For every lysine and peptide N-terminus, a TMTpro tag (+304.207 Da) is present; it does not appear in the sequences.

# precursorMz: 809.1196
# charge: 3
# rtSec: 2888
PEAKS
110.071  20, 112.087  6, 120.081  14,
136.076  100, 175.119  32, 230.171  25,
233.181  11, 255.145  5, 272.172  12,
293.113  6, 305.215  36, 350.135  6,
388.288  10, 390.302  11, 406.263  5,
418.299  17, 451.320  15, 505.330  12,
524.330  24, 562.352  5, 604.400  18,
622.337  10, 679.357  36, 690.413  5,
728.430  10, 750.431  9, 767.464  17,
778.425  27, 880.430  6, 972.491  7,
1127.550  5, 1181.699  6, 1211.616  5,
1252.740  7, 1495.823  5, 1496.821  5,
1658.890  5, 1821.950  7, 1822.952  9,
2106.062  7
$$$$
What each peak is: 136.076 is immonium Y, 305.215 is tag ion, 175.119 is y1, 604.400 is b3, 767.464 is b4, 418.299 is b1, 505.330 is b2, 272.172 is y2, 390.302 is a1, 1822.952 is y13 iso1, 1821.950 is y13, 1252.740 is y9, 1181.699 is y8, 112.087 is immonium R-NH3, 1496.821 is y11 iso1, 1658.890 is y12, 1495.823 is y11, 255.145 is y2-NH3
Putative peptide: ISVYYNEATGGKYVPR
Match confidence: almost certain
Modifications: only the fixed ones
Formula: C99[13C]14H175N23[15N]4O31
Mass error: +2.9 ppm
Share of listed intensity explained: 54%
Backbone bonds with an ion: 9 of 15
Order not fixed by the main ion series: N6-E7, T9-V14

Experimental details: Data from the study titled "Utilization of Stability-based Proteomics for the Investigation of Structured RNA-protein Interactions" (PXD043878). Sample origin: Homo sapiens. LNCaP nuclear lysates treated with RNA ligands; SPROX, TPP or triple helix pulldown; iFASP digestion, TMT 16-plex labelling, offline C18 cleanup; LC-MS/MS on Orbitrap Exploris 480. Proteins were digested with trypsin. Fragmentation was carried out by HCD, with Orbitrap Exploris 480 as the instrument.